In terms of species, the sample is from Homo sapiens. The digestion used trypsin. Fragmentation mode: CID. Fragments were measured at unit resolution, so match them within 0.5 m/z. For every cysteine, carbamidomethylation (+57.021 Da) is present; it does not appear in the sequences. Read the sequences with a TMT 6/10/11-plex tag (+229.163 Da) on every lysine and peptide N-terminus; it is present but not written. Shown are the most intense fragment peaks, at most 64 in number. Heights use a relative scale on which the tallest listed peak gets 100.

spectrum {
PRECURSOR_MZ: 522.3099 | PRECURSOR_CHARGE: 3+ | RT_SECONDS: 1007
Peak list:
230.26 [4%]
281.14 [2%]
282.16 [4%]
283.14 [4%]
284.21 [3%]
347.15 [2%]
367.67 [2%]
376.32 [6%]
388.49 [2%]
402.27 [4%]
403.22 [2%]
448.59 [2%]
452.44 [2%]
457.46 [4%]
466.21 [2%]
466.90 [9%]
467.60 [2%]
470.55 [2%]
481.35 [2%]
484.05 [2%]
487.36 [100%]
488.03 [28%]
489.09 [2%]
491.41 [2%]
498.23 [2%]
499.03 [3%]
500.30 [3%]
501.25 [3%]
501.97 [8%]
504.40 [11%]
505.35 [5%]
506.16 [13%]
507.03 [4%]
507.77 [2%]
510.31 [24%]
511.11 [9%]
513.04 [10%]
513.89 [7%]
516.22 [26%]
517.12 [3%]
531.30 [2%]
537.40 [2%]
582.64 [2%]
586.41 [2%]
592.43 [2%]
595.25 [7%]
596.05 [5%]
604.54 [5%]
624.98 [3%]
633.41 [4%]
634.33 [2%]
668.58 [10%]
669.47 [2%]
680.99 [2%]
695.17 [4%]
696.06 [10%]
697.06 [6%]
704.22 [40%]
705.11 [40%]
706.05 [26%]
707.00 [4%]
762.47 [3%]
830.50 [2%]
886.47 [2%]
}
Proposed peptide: SKEEQEK
How sure: fairly high, 95%
Modified residues: only the fixed ones
Theoretical neutral mass: 1563.9077 Da
Intensity explained: 30%
Backbone bonds with an ion: 4 of 6
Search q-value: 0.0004
Species: Homo sapiens
Neutral mass: 1563.908 Da
Order not shown by the fragments: K2-E3, Q5-E6
Peak assignments: 376.32 is y1; 633.41 is y3; 762.47 is y4; 624.98 is y6²⁺; 466.90 is b4²⁺; 487.36 is y2-H2O; 516.22 is precursor-H2O³⁺; 634.33 is y3 M+1